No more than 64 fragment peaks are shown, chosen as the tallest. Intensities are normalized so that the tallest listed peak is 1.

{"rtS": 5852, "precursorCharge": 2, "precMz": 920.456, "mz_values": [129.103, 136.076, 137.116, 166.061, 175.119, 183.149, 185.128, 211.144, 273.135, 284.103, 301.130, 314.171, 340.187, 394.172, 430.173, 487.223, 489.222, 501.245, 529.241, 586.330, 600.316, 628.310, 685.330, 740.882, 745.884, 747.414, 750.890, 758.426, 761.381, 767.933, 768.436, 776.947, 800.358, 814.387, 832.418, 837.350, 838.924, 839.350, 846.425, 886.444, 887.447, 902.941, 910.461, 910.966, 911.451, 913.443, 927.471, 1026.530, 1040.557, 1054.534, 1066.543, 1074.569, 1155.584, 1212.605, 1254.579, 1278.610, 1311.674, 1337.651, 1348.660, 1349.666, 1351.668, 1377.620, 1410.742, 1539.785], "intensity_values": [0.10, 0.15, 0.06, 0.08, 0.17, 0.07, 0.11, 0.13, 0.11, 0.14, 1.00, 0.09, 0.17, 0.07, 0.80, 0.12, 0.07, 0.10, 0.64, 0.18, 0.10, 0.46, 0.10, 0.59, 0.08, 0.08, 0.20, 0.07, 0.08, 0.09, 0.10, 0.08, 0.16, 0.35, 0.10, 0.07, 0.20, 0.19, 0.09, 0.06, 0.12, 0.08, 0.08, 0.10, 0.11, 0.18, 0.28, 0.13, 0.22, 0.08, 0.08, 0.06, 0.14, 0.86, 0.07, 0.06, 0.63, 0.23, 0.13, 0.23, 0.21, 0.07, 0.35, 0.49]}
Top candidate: YHEVVGDIIC(nem)PSQVR (very high, 99%)
Formula: C81H126N22O25S
Monoisotopic mass: 1838.8985 Da
Bond coverage: 11 of 14
Protein: Malic enzyme (Men-b, E1JIZ4)
Protein's organism: Drosophila melanogaster
Termini: one end was not made by the enzyme
Order taken from the database: P11-V14
What each peak is:
175.12: y1 +R
586.33: y5
814.39: y6 +C(nem)
927.47: y7 +I
1040.56: y8 +I
1155.58: y9 +D
1212.61: y10 +G
1311.67: y11 +V
1410.74: y12 +V
1539.79: y13 +E
838.92: y14(2+) +H
301.13: b2 +YH
430.17: b3 +E
529.24: b4 +V
628.31: b5 +V
685.33: b6 +G
800.36: b7 +D
913.44: b8 +I
1026.53: b9 +I
1254.58: b10 +C(nem)
273.14: a2
501.25: a4
600.32: a5
911.45: precursor-H2O(2+)
136.08: imm Y

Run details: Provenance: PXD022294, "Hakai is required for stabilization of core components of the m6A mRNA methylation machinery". Sample: Drosophila melanogaster. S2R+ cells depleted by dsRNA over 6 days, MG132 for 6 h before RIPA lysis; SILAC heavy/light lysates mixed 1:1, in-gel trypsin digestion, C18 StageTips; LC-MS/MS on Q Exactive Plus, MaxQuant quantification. Sample details: strain: S2R+; material: cells; silac mix: Hakai knockdown (heavy) vs lacZ control knockdown (light), forward. Enzymatic digestion was performed using trypsin. Which instrument and fragmentation? Q Exactive Plus and HCD.